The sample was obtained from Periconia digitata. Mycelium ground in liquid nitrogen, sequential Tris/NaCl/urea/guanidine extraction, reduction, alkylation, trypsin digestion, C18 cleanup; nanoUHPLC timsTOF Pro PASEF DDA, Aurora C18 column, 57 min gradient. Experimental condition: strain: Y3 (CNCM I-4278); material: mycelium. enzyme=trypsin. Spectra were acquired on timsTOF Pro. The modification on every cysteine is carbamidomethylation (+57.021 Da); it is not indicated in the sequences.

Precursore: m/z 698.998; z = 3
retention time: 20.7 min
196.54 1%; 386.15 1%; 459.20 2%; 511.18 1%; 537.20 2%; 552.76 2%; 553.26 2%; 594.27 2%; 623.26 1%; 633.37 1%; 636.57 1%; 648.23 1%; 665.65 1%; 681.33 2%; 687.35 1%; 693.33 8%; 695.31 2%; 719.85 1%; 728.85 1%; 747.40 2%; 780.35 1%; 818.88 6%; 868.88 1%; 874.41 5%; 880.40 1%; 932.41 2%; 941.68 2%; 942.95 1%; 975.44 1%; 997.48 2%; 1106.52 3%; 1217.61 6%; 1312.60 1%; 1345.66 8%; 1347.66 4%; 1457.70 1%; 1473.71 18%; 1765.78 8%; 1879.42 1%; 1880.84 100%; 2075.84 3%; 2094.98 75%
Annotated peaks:
* 747.40 = y6
* 552.76 = y9^2
* 1217.61 = y10
* 1345.66 = y11
* 1473.71 = y12
* 818.88 = y13^2
* 1880.84 = y15
* 997.48 = y16^2
* 459.20 = b4
* 1106.52 = b9
* 728.85 = y12-NH3^2
* 874.41 = y14-H2O^2
* 932.41 = y15-NH3^2
* 693.33 = parent-NH3^3
* 2094.98 = parent
* 553.26 = y9^2 isotope
Shortlist: {"TLDEYQQLDQNDESLRK": "99%"}
Elemental formula: C87H139N25O35
Theoretical neutral mass: 2093.9865 Da
Bond coverage: 9 of 16
Protein match: Rho GDP-dissociation inhibitor (PDIGIT_LOCUS1896, A0A9W4U5P2)
Location: 54-70
Species: Periconia digitata
Residues the ladder does not order: D3-E4, Q10-N11, D12-K17